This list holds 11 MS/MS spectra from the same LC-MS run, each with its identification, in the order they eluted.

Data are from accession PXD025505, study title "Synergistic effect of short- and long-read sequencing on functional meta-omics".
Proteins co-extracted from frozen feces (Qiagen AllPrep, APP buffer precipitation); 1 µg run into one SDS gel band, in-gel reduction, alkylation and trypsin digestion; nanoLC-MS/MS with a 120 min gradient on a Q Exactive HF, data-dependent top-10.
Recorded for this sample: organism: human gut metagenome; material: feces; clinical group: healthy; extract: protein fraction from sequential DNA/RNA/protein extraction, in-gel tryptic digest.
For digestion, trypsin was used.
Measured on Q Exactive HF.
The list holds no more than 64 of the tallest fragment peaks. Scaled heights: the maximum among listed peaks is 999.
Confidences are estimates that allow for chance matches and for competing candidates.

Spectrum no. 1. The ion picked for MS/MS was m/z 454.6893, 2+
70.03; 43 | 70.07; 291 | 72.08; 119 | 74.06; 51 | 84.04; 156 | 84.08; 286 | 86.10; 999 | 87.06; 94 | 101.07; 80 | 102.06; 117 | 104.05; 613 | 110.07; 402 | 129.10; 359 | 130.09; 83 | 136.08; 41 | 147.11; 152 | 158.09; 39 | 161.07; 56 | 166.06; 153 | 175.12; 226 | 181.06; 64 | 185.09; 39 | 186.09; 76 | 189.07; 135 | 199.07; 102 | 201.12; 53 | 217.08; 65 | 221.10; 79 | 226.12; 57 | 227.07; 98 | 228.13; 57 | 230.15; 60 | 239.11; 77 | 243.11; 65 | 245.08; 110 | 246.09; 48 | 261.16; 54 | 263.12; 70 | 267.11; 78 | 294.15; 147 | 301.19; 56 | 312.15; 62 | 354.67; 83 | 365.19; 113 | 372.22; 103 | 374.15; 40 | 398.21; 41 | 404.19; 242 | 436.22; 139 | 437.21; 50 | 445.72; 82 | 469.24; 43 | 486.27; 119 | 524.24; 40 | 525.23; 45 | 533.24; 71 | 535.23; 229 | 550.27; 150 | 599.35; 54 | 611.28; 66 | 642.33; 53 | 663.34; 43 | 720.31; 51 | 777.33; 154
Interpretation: MGGQMGGDR (prob. 0.99)
Error: +0.0 ppm
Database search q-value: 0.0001
Labelled peaks:
immonium Q-NH3	84.04
immonium Q	101.07
immonium M	104.05
y1-NH3+	158.09
a2+	161.07
y1+	175.12
b2+	189.07
internal-GGQ	243.11
b3+	246.09
b4+	374.15
y4+	404.19
y5+	535.23
y7+	720.31
y8+	777.33

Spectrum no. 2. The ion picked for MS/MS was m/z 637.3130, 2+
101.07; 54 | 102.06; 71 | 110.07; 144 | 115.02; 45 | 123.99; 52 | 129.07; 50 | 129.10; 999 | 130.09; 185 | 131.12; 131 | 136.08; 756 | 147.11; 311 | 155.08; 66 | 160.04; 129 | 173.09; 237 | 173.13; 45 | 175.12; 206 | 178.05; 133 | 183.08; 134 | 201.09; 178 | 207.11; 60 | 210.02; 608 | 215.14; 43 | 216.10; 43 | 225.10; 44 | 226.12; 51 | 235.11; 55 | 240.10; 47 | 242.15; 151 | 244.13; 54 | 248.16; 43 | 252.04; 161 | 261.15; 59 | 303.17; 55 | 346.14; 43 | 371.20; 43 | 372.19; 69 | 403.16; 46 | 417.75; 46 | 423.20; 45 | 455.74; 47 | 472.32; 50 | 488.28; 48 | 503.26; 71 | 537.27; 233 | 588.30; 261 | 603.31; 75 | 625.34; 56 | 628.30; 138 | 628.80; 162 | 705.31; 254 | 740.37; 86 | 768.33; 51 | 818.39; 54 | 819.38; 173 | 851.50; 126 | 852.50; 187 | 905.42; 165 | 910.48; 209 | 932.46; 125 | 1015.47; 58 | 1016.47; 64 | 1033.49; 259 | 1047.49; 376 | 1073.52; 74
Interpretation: EAYGLDHVQNK (prob. 0.99)
Error: +1.2 ppm
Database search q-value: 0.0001
Labelled peaks:
immonium Q	101.07
a1+	102.06
immonium H	110.07
y1-H2O+	129.10
y1-NH3+	130.09
immonium Y	136.08
y1+	147.11
a2+	173.09
b2-H2O+	183.08
b2+	201.09
y2-NH3+	244.13
y2+	261.15
b3-H2O+	346.14
y3-H2O+	371.20
y3-NH3+	372.19
b4-H2O+	403.16
internal-GLDH	423.20
y8++	455.74
y4+	488.28
y9++	537.27
y5+	625.34
precursor-H2O++	628.30
precursor-NH3++	628.80
y6+	740.37
b7-H2O+	768.33
y8+	910.48
y9+	1073.52

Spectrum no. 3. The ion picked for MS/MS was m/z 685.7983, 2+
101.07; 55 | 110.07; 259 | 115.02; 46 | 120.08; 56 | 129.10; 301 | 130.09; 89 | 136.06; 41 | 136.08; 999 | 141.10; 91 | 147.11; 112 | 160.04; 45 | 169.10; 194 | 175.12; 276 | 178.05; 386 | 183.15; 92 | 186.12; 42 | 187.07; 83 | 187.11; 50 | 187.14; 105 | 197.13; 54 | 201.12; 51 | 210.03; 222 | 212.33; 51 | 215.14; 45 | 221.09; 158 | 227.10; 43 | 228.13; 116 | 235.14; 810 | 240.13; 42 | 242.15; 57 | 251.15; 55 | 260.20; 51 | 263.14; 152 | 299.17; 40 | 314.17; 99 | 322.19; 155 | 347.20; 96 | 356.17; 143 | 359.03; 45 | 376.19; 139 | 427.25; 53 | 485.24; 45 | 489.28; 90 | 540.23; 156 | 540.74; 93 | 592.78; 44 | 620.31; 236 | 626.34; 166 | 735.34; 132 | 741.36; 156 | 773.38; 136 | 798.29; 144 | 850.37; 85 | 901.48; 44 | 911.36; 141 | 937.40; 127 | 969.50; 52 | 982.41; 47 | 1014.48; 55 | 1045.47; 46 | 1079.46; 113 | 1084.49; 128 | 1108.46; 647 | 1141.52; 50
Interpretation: YVGNSDDSWATR (prob. 0.90)
Error: -5.7 ppm
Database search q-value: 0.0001
Labelled peaks:
immonium Y	136.08
y1+	175.12
a2+	235.14
b2+	263.14
y3+	347.20
y5+	620.31
y6+	735.34
y7+	850.37
y8+	937.40
y10+	1108.46

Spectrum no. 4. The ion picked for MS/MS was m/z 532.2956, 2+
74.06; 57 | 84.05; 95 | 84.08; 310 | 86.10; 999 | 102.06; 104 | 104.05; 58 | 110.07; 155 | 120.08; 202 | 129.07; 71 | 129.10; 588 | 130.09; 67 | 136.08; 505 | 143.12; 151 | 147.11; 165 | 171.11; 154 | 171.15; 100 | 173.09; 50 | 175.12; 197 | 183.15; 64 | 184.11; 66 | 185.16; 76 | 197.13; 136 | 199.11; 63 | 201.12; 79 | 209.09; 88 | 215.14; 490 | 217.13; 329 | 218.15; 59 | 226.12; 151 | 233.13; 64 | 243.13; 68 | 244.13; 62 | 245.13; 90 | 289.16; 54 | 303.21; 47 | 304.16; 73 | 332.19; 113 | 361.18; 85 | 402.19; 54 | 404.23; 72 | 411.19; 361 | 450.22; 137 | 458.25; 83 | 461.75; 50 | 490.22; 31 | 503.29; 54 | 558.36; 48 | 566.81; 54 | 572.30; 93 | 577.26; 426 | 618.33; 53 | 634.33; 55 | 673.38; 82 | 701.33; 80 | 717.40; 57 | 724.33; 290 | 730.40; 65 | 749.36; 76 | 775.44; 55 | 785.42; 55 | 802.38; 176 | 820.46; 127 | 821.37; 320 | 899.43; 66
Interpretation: VAYNGALLDK (prob. 0.90)
Error: +5.3 ppm
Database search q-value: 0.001
Labelled peaks:
immonium K-NH3	84.08
immonium L/I	86.10
y1-H2O+	129.10
y1-NH3+	130.09
immonium Y	136.08
a2+	143.12
y1+	147.11
b2+	171.11
y2-H2O+	244.13
y7+	730.40
b8-NH3+	785.42
Likely co-fragmented peptide: EIPFSEGER, charge 2, m/z 532.26; its peaks: y1+ 175.12, b2+ 243.13, y2+ 304.16, y3+ 361.18, y4+ 490.22, y5+ 577.26, y6+ 724.33

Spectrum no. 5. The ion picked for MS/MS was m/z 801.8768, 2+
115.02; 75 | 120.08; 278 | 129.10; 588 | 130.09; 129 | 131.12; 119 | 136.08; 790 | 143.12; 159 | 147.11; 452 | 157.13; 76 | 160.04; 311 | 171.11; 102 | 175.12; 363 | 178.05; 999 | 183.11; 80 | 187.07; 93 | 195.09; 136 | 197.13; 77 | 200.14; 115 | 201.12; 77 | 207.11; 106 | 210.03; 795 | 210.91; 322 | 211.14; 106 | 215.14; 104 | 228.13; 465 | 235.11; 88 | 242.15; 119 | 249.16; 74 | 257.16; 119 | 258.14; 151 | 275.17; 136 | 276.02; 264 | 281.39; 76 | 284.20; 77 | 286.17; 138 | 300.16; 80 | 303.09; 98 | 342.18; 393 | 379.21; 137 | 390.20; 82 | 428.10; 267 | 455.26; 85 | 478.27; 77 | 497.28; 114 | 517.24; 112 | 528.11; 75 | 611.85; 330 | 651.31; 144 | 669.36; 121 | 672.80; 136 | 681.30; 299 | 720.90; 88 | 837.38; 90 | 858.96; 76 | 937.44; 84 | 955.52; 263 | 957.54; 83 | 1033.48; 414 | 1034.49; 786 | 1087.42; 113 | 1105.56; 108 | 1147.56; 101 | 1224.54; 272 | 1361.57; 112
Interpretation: IQHGSGWWFNDQK (prob. 0.99)
Error: +0.9 ppm
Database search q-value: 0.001
Labelled peaks:
immonium F	120.08
y1-H2O+	129.10
y1-NH3+	130.09
y1+	147.11
b2+	242.15
y2-H2O+	257.16
y2-NH3+	258.14
y2+	275.17
b3+	379.21
y3+	390.20
y5+	651.31
y11-NH3++	672.80
y11++	681.30
y6+	837.38
y10+	1224.54

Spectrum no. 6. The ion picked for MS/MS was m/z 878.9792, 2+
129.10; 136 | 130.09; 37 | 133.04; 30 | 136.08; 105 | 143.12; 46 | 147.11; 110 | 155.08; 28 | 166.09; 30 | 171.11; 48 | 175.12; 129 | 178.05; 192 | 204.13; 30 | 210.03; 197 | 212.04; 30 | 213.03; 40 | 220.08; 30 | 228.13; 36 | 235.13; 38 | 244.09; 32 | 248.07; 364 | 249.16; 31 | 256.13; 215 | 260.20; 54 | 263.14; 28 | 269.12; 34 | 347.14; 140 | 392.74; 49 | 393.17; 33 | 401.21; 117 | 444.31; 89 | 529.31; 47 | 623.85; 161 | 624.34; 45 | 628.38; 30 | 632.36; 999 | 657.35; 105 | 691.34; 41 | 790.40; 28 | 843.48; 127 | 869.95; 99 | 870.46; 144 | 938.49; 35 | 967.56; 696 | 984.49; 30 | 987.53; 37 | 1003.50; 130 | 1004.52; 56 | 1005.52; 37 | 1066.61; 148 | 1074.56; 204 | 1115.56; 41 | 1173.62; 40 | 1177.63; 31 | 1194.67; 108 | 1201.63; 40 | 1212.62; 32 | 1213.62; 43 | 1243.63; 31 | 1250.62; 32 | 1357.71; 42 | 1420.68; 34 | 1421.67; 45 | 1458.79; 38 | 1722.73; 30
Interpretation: IGGATYQVPIDVRPDR (prob. 0.90)
Error: +9.7 ppm
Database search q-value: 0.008
Labelled peaks:
immonium Y	136.08
a2+	143.12
b2+	171.11
y1+	175.12
b3+	228.13
b7+	691.34
b8+	790.40
precursor-H2O++	869.95
precursor-NH3++	870.46
y9+	1066.61
b11+	1115.56
y10-NH3+	1177.63
y10+	1194.67
y11+	1357.71
y12+	1458.79

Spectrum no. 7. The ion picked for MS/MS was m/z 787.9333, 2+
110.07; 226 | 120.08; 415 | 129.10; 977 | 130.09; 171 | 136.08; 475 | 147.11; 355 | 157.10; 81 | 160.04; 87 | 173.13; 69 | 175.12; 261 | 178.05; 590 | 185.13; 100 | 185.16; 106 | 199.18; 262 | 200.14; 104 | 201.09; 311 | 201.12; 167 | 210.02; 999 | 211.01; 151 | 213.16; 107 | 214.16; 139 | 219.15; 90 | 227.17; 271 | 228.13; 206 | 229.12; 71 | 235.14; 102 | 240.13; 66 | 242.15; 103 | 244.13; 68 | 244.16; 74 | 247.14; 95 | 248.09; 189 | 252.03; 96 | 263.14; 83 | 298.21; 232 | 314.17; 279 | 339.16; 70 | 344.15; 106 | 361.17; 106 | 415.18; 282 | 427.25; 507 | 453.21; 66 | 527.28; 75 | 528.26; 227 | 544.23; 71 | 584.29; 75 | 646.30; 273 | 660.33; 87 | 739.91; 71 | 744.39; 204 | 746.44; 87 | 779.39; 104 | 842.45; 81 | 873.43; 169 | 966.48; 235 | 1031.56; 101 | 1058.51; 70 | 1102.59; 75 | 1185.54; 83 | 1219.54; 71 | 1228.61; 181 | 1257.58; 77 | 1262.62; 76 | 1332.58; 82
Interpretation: KALC[Carbamidomethyl]AGIDTLANTVK (prob. 0.90)
Error: +1.4 ppm
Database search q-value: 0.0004
Labelled peaks:
y1-H2O+	129.10
y1-NH3+	130.09
y1+	147.11
b2+	200.14
b6-NH3+	584.29
y7+	746.44
y10+	1031.56
y11+	1102.59
b12+	1228.61
y12+	1262.62

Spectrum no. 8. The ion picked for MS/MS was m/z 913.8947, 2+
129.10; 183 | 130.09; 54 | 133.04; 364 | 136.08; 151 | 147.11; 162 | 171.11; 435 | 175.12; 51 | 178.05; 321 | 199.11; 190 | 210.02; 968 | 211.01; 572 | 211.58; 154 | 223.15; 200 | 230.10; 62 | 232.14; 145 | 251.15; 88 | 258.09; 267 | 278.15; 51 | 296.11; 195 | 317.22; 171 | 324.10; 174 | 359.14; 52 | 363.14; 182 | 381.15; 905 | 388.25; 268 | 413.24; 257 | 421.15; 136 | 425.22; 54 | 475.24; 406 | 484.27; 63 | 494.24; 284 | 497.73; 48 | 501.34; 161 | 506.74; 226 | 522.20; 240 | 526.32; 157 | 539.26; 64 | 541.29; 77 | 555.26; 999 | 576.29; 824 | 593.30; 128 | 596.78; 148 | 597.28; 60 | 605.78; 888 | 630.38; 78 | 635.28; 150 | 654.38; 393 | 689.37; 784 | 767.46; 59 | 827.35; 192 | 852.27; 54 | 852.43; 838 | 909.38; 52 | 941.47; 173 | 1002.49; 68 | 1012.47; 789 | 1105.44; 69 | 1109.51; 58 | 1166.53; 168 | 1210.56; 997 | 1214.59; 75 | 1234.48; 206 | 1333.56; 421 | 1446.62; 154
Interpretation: DQHIVEYDGC[Carbamidomethyl]ANFMK (prob. 0.99)
Error: -0.8 ppm
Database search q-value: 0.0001
Labelled peaks:
y1-H2O+	129.10
y1-NH3+	130.09
immonium C(cam)	133.04
immonium Y	136.08
y1+	147.11
y2+	278.15
b3-H2O+	363.14
b3+	381.15
y3+	425.22
b4+	494.24
y4+	539.26
b5-NH3+	576.29
b5+	593.30
y7+	827.35
y9+	1105.44
y10+	1234.48
y11+	1333.56
y12+	1446.62

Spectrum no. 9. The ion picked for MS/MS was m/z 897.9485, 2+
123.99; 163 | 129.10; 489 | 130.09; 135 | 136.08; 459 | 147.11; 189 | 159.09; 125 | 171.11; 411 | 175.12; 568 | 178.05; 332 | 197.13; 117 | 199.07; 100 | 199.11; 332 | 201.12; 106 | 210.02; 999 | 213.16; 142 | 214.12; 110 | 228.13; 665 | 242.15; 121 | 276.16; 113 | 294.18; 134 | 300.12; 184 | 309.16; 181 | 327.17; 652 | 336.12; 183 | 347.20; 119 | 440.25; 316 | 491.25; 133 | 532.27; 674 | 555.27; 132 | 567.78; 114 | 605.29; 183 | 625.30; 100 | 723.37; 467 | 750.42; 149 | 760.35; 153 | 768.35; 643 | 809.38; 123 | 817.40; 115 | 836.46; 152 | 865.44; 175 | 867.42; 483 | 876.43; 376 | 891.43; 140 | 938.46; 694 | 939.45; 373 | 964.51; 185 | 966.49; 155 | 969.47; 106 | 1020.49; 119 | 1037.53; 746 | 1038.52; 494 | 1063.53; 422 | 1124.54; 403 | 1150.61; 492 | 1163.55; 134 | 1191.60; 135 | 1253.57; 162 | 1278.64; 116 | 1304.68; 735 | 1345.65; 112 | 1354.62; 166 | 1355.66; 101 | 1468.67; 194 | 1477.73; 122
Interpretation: INVNTEC[Carbamidomethyl]QLSFAAATR (prob. 0.99)
Error: +5.2 ppm
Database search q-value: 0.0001
Labelled peaks:
y1+	175.12
b2+	228.13
y2+	276.16
y3+	347.20
y7+	723.37
y8+	836.46
y9+	964.51
y10+	1124.54
y11+	1253.57
y12+	1354.62
y13+	1468.67

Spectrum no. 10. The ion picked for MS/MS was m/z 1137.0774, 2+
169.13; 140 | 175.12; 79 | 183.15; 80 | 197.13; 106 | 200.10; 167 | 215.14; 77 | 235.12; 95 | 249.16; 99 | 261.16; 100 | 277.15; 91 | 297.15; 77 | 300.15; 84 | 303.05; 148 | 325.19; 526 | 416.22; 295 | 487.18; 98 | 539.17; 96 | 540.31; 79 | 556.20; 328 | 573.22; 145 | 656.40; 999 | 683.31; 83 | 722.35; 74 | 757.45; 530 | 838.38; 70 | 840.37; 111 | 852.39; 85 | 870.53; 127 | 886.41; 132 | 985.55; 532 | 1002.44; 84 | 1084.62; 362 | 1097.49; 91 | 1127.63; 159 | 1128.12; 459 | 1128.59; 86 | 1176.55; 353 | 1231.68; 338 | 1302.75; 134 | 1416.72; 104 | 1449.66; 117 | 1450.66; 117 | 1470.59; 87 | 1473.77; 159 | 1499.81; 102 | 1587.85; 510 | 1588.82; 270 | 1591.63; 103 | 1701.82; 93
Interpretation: NSEGNAINGNAFVDITPIEGLK (prob. 0.90)
Error: +2.9 ppm
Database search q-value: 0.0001
Labelled peaks:
internal-IT-H2O	197.13
internal-IT	215.14
internal-IEG	300.15
b6-NH3+	556.20
b6+	573.22
y6+	656.40
y7+	757.45
y8+	870.53
y9+	985.55
y10+	1084.62
y11+	1231.68
y12+	1302.75
y14+	1473.77
y15+	1587.85

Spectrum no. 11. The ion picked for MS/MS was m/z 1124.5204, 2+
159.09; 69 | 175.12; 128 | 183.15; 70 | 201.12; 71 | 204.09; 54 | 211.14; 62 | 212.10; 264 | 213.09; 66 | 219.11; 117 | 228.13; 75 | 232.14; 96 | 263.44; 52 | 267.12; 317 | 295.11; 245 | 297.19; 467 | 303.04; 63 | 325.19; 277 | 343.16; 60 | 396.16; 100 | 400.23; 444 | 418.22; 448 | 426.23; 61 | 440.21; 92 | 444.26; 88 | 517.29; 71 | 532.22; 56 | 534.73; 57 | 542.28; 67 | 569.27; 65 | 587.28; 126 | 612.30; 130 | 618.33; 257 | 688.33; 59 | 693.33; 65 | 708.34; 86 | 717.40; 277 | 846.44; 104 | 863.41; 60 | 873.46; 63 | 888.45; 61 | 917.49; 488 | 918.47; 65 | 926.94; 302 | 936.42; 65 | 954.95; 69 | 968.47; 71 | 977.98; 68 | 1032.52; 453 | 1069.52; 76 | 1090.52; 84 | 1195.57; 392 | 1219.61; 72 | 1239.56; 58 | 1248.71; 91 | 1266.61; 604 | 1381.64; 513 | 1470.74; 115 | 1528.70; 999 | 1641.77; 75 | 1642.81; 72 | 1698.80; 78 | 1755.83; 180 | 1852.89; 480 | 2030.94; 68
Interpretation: YMTPGGIFDAYDAEVTVWGR (prob. 0.99)
Error: -2.0 ppm
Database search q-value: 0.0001
Labelled peaks:
immonium W	159.09
y1+	175.12
internal-VT	201.12
internal-PGG	212.10
internal-GGI	228.13
y2+	232.14
a2+	267.12
b2+	295.11
internal-PGGI	325.19
b3+	396.16
y3+	418.22
y4+	517.29
b5-H2O+	532.22
internal-PGGIFD	587.28
y5+	618.33
y6+	717.40
y7+	846.44
y8+	917.49
y17++	926.94
y18-H2O++	968.47
y9+	1032.52
y10+	1195.57
y11+	1266.61
y12+	1381.64
y13+	1528.70
y14+	1641.77
y15+	1698.80
y16+	1755.83
y17+	1852.89